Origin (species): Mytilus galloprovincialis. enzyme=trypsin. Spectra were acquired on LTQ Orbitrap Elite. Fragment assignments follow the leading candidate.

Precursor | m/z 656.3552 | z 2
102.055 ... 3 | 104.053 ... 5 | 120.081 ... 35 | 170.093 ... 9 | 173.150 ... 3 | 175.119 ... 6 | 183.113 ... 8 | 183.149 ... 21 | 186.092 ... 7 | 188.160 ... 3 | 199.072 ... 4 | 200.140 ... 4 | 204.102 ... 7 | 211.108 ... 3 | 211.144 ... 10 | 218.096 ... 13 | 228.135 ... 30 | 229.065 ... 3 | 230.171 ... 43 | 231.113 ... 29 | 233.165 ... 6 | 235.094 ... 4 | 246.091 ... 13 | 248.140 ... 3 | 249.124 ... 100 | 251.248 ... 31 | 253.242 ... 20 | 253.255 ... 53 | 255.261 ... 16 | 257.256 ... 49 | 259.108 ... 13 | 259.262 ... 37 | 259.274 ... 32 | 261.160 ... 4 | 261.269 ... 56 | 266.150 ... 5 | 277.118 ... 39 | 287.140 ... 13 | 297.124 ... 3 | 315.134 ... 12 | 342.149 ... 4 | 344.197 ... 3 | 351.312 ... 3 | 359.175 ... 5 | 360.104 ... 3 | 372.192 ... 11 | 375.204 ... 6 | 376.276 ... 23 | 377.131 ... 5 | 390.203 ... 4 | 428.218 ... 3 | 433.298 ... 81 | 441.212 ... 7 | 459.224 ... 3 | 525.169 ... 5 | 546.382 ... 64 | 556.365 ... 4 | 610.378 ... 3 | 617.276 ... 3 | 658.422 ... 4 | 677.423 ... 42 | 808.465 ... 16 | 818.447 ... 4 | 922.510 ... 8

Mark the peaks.
376.276 → y(1) +K[TMT6plex]
433.298 → y(2) +G
546.382 → y(3) +L
677.423 → y(4) +M
808.465 → y(5) +M
922.510 → y(6) +N
277.118 → b(2) +EF
390.203 → b(3) +L
259.108 → b(2)-H2O
372.192 → b(3)-H2O
617.276 → b(5)-H2O
102.055 → a(1)
249.124 → a(2)
200.140 → internal-LN-CO
218.096 → internal-NM-CO
228.135 → internal-LN
233.165 → internal-FL-CO
246.091 → internal-NM
261.160 → internal-FL
359.175 → internal-LNM
375.204 → internal-FLN
377.131 → internal-NMM
104.053 → immonium M
120.081 → immonium F
230.171 → cleaved tag

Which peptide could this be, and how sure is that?
1. EFLNMMLGK[TMT6plex], 0.99

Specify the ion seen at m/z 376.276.
The ion y(1) accounts for m/z 376.276: the last residue (K), charge 1+.